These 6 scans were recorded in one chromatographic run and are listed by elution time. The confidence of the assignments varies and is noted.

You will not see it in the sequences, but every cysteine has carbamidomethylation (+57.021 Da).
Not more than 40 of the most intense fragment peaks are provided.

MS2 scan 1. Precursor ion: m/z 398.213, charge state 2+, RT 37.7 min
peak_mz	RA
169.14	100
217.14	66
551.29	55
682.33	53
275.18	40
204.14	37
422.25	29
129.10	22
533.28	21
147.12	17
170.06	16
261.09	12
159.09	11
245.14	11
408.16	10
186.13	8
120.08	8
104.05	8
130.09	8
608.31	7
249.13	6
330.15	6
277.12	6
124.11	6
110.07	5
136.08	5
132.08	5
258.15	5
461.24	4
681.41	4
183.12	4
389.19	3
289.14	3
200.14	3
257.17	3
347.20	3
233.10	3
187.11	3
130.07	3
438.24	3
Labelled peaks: 147.12 is y1+; 204.14 is y2+; 275.18 is y3+; 422.25 is y4+; 551.29 is y5+; 682.33 is y6+; 245.14 is b2+; 129.10 is y1-H2O+; 130.09 is y1-NH3+; 186.13 is y2-H2O+; 187.11 is y2-NH3+; 257.17 is y3-H2O+; 258.15 is y3-NH3+; 533.28 is y5-H2O+; 217.14 is a2+; 233.10 is int ME-CO; 249.13 is int EF-CO; 261.09 is int ME; 277.12 is int EF; 408.16 is int MEF; 104.05 is immonium M; 120.08 is immonium F
Best hit: LMEFAGK, 0.99
Chemical formula: C36H58N8O10S; Share of listed intensity explained: 69%; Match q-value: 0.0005; Precursor neutral mass: 794.411 Da

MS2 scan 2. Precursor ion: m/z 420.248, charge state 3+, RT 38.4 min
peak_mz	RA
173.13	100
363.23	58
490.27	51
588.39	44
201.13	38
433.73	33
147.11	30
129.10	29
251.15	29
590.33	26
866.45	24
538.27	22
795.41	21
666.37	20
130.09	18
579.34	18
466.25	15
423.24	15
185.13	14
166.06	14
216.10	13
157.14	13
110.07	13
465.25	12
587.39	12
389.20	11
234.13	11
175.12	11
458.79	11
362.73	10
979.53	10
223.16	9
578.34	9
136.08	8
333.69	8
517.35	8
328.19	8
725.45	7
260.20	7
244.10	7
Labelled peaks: 175.12 is y1+; 517.35 is y4+; 588.39 is y5+; 458.79 is y9++; 244.10 is b2+; 216.10 is a2+
Best hit: NEVSGAIATLKR, 0.90
Chemical formula: C53H95N17O18; Share of listed intensity explained: 11%; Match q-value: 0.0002; Precursor neutral mass: 1257.722 Da

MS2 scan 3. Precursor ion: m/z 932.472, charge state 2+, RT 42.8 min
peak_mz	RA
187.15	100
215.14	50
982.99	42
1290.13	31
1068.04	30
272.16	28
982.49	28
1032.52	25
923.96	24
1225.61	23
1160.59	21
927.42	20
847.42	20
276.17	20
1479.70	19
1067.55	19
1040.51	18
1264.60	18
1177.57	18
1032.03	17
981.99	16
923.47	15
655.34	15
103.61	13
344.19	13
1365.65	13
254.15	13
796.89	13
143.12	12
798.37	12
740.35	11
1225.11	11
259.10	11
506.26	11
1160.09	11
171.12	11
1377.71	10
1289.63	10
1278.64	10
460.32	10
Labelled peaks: 276.17 is y2+; 506.26 is y4+; 798.37 is y6+; 927.42 is y7+; 1040.51 is y8+; 1177.57 is y9+; 1264.60 is y10+; 1365.65 is y11+; 1479.70 is y12+; 740.35 is y12++; 796.89 is y13++; 847.42 is y14++; 171.12 is b2+; 272.16 is b3+; 254.15 is b3-H2O+; 143.12 is a2+; 923.47 is prec-H2O++; 923.96 is prec-NH3++
Best hit: GITINTSHIEYETETR, 0.99
Chemical formula: C79H126N22O30; Share of listed intensity explained: 36%; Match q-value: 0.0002; Precursor neutral mass: 1862.929 Da

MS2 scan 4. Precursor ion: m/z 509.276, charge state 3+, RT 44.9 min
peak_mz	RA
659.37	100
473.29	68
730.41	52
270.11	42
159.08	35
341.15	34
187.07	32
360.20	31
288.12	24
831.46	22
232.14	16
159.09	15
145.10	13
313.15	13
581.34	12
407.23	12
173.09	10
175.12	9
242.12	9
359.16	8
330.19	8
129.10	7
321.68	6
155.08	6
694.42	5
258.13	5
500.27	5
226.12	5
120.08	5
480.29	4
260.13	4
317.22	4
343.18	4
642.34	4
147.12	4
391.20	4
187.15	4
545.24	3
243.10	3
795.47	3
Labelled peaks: 147.12 is y1+; 317.22 is y3+; 480.29 is y4+; 581.34 is y5+; 694.42 is y6+; 795.47 is y7+; 391.20 is b3+; 129.10 is y1-H2O+; 226.12 is b2-H2O+; 120.08 is immonium F
Best hit: DKFPGGETLTYGLK, 0.90
Chemical formula: C70H108N16O22; Share of listed intensity explained: 8%; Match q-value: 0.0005; Precursor neutral mass: 1524.806 Da
Likely also present: DATAWLQGR, 2+, precursor 509.26. Ions: 175.12 is y1+; 187.07 is b2+; 232.14 is y2+; 288.12 is b3+; 359.16 is b4+; 360.20 is y3+; 473.29 is y4+; 545.24 is b5+; 659.37 is y5+; 730.41 is y6+; 831.46 is y7+

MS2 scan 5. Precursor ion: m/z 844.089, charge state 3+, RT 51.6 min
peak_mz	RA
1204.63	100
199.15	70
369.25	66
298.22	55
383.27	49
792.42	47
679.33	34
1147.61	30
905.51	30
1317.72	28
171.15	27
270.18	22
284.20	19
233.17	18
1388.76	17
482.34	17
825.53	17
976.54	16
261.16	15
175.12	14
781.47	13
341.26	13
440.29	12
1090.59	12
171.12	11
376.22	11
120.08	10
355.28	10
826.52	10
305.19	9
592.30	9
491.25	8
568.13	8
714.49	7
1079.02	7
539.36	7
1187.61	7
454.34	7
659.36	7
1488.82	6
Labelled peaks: 175.12 is y1+; 1079.02 is y19++; 261.16 is b2+; 233.17 is a2+; 120.08 is immonium F
Best hit: FLLANTSDFDQKADAVDYNNLR, 0.60
Precursor neutral mass: 2529.245 Da

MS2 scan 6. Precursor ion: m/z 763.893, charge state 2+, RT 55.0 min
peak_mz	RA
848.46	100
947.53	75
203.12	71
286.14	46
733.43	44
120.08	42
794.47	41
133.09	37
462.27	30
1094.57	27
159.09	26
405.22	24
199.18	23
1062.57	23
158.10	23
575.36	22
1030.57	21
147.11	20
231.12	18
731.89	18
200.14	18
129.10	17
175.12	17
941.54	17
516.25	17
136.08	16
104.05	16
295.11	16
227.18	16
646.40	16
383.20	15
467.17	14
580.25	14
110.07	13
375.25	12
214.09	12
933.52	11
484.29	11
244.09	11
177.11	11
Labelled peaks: 175.12 is y1+; 375.25 is y3+; 462.27 is y4+; 575.36 is y5+; 646.40 is y6+; 733.43 is y7+; 848.46 is y8+; 947.53 is y9+; 1094.57 is y10+; 286.14 is b3+; 580.25 is b5+; 1030.57 is y10-CH4SO+; 516.25 is b5-CH4SO+; 731.89 is prec-CH4SO++; 295.11 is int FM(ox); 467.17 is int GDFM(ox); 104.05 is immonium M; 120.08 is immonium F
Best hit: LGDFM(ox)VDSALSSLR, 0.99
Chemical formula: C65H107N17O23S; Share of listed intensity explained: 53%; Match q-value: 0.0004; Precursor neutral mass: 1525.771 Da

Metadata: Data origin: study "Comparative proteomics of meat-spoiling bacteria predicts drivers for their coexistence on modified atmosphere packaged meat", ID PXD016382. Conditions of this sample: material: bacterial cells; medium: meat simulation medium; time: exponential growth phase. The digest was prepared with trypsin. Spectra were acquired by HCD fragmentation; the instrument was Q Exactive HF-X.